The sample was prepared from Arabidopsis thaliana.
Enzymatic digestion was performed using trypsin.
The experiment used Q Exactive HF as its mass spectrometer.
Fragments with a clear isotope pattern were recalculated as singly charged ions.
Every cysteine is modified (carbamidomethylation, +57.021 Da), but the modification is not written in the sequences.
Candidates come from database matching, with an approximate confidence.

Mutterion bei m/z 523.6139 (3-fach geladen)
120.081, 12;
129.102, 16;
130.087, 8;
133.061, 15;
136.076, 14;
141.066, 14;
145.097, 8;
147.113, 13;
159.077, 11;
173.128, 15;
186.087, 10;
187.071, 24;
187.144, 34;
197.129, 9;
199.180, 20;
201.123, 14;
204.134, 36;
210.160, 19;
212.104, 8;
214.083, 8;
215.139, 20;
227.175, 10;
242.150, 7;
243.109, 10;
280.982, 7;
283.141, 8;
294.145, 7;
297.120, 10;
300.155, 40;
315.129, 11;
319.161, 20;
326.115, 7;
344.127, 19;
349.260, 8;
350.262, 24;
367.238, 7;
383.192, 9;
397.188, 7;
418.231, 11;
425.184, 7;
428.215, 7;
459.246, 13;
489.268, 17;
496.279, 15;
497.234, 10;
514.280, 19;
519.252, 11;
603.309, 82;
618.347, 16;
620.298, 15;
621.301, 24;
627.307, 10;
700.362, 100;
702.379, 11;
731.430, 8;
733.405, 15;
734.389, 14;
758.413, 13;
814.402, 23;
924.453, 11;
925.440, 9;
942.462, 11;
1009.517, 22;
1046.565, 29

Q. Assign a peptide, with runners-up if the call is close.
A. ADLITIQNPNAVDGK (99%)

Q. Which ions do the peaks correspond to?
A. 129.10 (y1-H2O); 130.09 (y1-NH3); 147.11 (y1); 159.08 (a2); 186.09 (internal NA); 187.07 (b2); 187.14 (internal IT-CO); 197.13 (internal IT-H2O); 199.18 (internal LI-CO); 204.13 (y2); 212.10 (internal NP); 215.14 (internal IT); 227.18 (internal LI); 242.15 (internal IQ); 243.11 (internal QN); 283.14 (internal PNA); 300.16 (b3); 319.16 (y3); 418.23 (y4); 489.27 (y5); 496.28 (b5-H2O); 497.23 (internal PNAVD); 603.31 (y6); 700.36 (y7); 814.40 (y8); 924.45 (y9-H2O); 925.44 (y9-NH3); 942.46 (y9)

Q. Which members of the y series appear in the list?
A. y1, y2, y3, y4, y5, y6, y7, y8 and y9.

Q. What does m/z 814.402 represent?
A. You are looking at y8 at m/z 814.402, which corresponds to the last 8 residues (NPNAVDGK), charge 1+.

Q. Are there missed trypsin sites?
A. Count: 0.